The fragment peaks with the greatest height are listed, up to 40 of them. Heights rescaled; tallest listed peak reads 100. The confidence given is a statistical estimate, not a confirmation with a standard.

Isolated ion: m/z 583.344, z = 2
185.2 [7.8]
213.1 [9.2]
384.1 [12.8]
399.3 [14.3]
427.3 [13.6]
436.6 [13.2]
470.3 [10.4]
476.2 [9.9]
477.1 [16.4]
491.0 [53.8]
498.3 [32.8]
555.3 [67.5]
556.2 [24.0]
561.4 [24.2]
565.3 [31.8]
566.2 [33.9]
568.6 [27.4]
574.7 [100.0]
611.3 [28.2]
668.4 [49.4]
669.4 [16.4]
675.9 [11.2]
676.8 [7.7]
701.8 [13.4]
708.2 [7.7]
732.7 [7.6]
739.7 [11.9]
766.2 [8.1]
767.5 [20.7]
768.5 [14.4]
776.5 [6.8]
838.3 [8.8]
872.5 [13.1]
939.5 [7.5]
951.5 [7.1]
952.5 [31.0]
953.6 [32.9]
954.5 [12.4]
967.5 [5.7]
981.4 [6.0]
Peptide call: LVDAVLGAEIR(+10.01) (very strong, 99%)
Chemical formula: C45[13C]6H90N10[15N]4O16 | Cleavages seen: 6 of 10 | Protein's organism: Homo sapiens
Ions assigned:
mz,ion
427.3,y3
555.3,y5
668.4,y6
767.5,y7
953.6,y9
213.1,b2
399.3,b4
611.3,b6
981.4,b10
470.3,a5
498.3,y4 or b5
574.7,p-H2O^2
556.2,y5 13C
669.4,y6 13C
954.5,y9 13C

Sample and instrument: Organism of origin: Homo sapiens. Peptides were generated by digestion with trypsin. Instrument for these spectra: LTQ Orbitrap Elite. Fragments were measured at unit resolution, so match them within 0.5 m/z.